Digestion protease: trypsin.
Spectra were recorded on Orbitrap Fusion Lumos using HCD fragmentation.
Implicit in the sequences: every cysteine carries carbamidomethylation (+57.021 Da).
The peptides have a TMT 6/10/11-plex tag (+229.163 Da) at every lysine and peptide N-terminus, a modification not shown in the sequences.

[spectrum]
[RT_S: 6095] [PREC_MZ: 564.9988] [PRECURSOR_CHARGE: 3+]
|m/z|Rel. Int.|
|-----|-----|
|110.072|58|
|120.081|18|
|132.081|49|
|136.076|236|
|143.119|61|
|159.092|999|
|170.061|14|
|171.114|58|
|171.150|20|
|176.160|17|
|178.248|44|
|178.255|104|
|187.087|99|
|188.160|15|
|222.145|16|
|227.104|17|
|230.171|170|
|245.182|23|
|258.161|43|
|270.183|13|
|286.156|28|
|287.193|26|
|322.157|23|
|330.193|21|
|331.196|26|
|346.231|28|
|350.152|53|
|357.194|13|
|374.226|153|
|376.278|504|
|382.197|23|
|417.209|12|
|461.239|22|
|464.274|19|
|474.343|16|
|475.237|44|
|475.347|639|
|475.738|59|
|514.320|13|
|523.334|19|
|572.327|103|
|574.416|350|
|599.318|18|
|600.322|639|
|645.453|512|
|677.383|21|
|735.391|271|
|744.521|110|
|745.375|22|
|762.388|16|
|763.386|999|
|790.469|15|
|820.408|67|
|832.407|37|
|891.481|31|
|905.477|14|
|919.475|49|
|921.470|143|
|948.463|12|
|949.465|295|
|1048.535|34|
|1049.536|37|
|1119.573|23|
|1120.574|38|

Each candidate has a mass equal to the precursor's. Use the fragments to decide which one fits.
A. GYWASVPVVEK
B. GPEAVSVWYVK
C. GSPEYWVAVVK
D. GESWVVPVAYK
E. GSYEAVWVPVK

C, peptide GSPEYWVAVVK. Count the b and y ions that match: 2 for A, 3 for B, 12 for C, 2 for D and 5 for E.

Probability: 0.99
Fragment matches:
136.076: immonium Y
143.119: internal VA-CO
159.092: immonium W
171.114: internal VA
227.104: internal PE
230.171: tag ion
258.161: internal WV-CO
270.183: internal VAV
286.156: internal WV
287.193: b1
322.157: internal YW-CO
346.231: a2
350.152: internal YW
357.194: internal WVA
374.226: b2
376.278: y1
475.347: y2
572.327: a4
574.416: y3
600.322: b4
645.453: y4
735.391: a5
744.521: y5
745.375: b5-H2O
763.386: b5
921.470: a6
949.465: b6
1048.535: b7
1049.536: b7+i
1119.573: b8